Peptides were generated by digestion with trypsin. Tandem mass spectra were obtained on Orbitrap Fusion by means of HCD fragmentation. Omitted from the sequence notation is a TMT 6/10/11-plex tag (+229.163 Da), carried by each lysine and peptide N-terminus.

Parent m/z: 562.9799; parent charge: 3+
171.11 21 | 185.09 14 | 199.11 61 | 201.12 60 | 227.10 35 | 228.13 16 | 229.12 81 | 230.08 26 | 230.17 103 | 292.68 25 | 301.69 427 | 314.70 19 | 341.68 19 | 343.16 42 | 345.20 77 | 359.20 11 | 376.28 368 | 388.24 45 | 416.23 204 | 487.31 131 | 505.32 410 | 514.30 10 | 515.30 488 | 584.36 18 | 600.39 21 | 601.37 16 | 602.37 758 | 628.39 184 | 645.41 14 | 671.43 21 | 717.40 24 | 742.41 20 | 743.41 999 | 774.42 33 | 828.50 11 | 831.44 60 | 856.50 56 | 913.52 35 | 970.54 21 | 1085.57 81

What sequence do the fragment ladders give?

Given a precursor m/z of 562.9799 and a charge of 3+, the neutral mass equals 1685.918 Da.

y series, C-terminal residue first, counted from water plus a proton (19.018):
y1 376.28: +357.26 = K(+229.16)
y2 505.32: +129.04 = E
y3 602.37: +97.05 = P
y4 717.40: +115.03 = D
y5 774.42: +57.02 = G
y6 831.44: +57.02 = G
Last y ion to MH+: 855.49 = unidentified residues

b series, read from the N-terminus, beginning at a proton (1.007):
b1 345.20: +344.19 = D with the terminal +229.16
b2 416.23: +71.03 = A
b3 515.30: +99.07 = V
b4 628.39: +113.09 = L/I
b5 743.41: +115.02 = D
b6 856.50: +113.09 = L/I
b7 913.52: +57.02 = G
b8 970.54: +57.02 = G
b9 1085.57: +115.03 = D
From the last b ion to the whole peptide (MH+ - H2O): 583.34 = unidentified residues

Assigned peptide DAVLDLGGDPEK, theoretical mass 1685.924 Da. The mass differences alone cannot distinguish L from I.

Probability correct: 0.99
Identified fragments: 171.11 [internal-AV], 199.11 [internal-PE-CO], 201.12 [internal-LD-CO], 227.10 [internal-PE], 228.13 [internal-LGG], 229.12 [internal-LD], 230.08 [internal-GGD], 230.17 [whole tag], 292.68 [y3-H2O^2], 301.69 [y3^2], 343.16 [internal-DLGG], 345.20 [b1], 359.20 [y4^2], 376.28 [y1], 388.24 [a2], 416.23 [b2], 487.31 [a3], 505.32 [y2], 515.30 [b3], 584.36 [y3-H2O], 600.39 [a4], 602.37 [y3], 628.39 [b4], 717.40 [y4], 743.41 [b5], 774.42 [y5], 828.50 [a6], 831.44 [y6], 856.50 [b6], 913.52 [b7], 970.54 [b8], 1085.57 [b9]